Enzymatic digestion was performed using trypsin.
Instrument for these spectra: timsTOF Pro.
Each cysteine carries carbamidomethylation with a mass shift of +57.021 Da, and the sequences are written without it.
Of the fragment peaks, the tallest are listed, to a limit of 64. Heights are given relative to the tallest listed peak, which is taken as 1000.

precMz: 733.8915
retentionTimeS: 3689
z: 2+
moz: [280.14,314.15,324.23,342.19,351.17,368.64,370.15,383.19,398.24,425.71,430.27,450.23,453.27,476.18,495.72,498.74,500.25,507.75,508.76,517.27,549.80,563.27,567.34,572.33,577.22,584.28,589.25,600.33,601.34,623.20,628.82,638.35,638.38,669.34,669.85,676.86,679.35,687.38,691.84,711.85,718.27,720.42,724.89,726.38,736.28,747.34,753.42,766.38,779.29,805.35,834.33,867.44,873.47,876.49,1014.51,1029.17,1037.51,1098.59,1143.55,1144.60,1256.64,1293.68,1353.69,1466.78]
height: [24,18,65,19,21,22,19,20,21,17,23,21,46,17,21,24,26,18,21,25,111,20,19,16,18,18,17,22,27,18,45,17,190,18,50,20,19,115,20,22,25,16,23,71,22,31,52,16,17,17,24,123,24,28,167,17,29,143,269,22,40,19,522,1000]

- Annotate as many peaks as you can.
  324.23 is b3; 425.71 is y8-NH3 2+; 453.27 is b4; 507.75 is y9 2+; 563.27 is y10-H2O 2+; 567.34 is y5; 600.33 is b5; 628.82 is y11 2+; 638.38 is y6; 724.89 is parent-H2O 2+; 867.44 is y8; 1014.51 is y9; 1037.51 is b9; 1143.55 is y10; 1256.64 is y11; 1353.69 is y12; 1466.78 is parent

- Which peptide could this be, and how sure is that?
  LPIEFNDAHAALR [99%]

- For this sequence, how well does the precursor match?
  theoretical_mz=733.8912; error=+0.5 ppm.

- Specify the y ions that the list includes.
  y5, y6, y8, y9, y10, y11 and y12.

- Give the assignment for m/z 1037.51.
  At m/z 1037.51: b9, corresponding to the first 9 residues (LPIEFNDAH), charge 1+.

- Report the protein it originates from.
  Uncharacterized protein (SAMN05444388_11124, A0A1M5T826), residues 165 to 177.